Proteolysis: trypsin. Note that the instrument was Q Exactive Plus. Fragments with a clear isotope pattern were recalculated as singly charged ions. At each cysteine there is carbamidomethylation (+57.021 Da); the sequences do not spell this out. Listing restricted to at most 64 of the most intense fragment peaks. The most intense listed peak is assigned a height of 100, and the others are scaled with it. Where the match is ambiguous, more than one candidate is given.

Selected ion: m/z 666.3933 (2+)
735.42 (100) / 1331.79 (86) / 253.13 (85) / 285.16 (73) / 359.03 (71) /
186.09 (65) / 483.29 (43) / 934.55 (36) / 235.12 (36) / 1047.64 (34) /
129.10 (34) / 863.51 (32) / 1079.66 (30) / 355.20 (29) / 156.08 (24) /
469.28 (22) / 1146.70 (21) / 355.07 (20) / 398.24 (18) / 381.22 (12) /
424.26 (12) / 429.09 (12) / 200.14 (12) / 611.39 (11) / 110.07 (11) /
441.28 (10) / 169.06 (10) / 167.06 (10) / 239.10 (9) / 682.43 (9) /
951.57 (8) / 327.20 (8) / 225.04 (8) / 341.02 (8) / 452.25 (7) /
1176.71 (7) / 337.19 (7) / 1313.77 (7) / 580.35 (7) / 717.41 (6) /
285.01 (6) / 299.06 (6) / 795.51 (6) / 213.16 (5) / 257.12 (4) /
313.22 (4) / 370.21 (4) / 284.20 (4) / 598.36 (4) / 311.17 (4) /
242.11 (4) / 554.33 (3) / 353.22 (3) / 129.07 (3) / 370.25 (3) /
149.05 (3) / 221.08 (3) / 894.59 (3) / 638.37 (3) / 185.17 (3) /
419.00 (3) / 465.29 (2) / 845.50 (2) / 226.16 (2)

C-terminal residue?
H, that is, histidine.

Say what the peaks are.
ion	m/z
y7	735.42
precursor	1331.79
y2	253.13
b3	285.16
b2	186.09
int. PGSIK	483.29
y9	934.55
y2-H2O	235.12
y10	1047.64
y8	863.51
b11	1079.66
y1	156.08
b5	469.28
y11	1146.70
b4	398.24
y3	381.22
int. AK	200.14
imm H	110.07
a5	441.28
b2-NH3	169.06
b10	951.57
b5-NH3	452.25
b12	1176.71
b6-NH3	580.35
y7-H2O	717.41
int. VL	213.16
int. LAK	313.22
int. KPGS	370.21
int. VLA	284.20
y6-NH3++	311.17
int. PGS	242.11
a4	370.25
int. VL-CO	185.17
y8-H2O	845.50
int. KP	226.16

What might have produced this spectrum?
#1 GQVLAKPGSIKPH	0.99